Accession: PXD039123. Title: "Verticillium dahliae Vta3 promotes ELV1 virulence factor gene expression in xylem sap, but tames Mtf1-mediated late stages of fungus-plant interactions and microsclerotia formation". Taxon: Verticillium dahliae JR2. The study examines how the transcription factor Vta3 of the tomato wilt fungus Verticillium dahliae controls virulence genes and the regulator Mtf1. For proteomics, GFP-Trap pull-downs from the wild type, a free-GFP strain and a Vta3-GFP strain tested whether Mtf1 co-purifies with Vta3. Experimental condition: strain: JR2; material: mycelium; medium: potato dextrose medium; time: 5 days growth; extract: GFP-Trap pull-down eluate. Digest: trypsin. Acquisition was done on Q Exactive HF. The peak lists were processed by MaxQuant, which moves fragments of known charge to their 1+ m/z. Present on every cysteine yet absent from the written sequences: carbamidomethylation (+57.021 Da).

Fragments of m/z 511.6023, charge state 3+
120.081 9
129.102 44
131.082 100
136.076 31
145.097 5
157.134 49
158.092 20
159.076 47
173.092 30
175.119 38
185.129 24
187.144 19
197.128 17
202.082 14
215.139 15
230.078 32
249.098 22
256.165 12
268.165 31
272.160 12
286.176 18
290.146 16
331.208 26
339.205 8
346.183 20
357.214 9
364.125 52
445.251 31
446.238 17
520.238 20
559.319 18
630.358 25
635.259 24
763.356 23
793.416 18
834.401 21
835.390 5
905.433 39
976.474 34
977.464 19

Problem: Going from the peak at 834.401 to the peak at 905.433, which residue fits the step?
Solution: The gap equals 71.032 and corresponds to alanine (A), which has a residue mass of 71.037.

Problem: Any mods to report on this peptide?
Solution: No, nothing to report.

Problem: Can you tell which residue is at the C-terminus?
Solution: Residue: arginine (R).

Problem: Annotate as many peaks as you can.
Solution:
131.082  a2
158.092  y1-17
159.076  b2
175.119  y1
256.165  int AIA
268.165  int ALT-18
272.160  b3
286.176  int ALT
290.146  y2
357.214  int ALTA
520.238  y4
635.259  y5
763.356  y6
834.401  y7
905.433  y8
976.474  y9

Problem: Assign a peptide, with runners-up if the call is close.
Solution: {"SALTAIAAAKDTEDR": 0.99}

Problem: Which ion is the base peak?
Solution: The peak at m/z 131.082 comes from a2, that is, the first 2 residues (SA), charge 1+, minus CO.

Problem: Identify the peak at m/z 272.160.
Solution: m/z 272.160 corresponds to b3, i.e. the first 3 residues (SAL), charge 1+.

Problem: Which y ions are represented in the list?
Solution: y1, y2, y4, y5, y6, y7, y8 and y9.